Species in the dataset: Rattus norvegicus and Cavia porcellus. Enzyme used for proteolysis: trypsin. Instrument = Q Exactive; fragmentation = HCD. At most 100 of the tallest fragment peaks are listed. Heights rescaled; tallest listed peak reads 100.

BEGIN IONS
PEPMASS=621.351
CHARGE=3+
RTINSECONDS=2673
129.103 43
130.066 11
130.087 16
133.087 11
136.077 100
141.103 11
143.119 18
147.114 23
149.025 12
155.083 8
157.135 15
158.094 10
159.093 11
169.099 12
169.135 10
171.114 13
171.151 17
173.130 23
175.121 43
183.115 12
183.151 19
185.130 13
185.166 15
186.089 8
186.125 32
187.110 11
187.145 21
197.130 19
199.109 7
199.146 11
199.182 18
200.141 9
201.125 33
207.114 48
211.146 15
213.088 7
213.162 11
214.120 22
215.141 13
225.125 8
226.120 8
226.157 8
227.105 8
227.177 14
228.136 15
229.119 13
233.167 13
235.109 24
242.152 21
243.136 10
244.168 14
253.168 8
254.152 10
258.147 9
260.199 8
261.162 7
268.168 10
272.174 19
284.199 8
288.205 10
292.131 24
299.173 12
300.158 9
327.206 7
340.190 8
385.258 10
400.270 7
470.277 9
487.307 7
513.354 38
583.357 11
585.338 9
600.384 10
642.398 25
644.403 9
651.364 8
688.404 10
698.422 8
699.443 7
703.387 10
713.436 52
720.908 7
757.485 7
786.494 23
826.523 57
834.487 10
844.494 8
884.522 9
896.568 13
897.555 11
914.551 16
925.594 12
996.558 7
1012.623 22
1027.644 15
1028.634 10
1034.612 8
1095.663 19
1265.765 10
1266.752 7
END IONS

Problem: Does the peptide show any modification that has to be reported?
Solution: Yes, it is modified: oxidation on M8.

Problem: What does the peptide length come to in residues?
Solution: Peptide length = 17 residues.

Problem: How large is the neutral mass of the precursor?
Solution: The expression (m/z − 1.00728) × 3 evaluates to 1861.031 Da.

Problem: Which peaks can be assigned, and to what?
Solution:
- y1-H2O+, 129.103
- y1-NH3+, 130.087
- immonium Y, 136.077
- y1+, 147.114
- a2+, 207.114
- y2-H2O+, 226.157
- b2+, 235.109
- int. AGL, 242.152
- y2+, 244.168
- int. VLA, 284.199
- b3+, 292.131
- int. GLQ, 299.173
- y3+, 400.270
- int. AEIR, 470.277
- y4+, 513.354
- y5+, 642.398
- b7+, 703.387
- y6+, 713.436
- y13-NH3++, 720.908
- y7+, 826.523
- y8+, 925.594
- y9+, 1012.623
- y10-CH4SO+, 1095.663
- y12-CH4SO+, 1265.765

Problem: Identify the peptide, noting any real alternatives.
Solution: YAGLQGLM(ox)SVLAEIRPK
Confidence in the match: 0.99

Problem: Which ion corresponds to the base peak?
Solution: m/z 136.077 is labelled immonium Y, which refers to the immonium ion of tyrosine.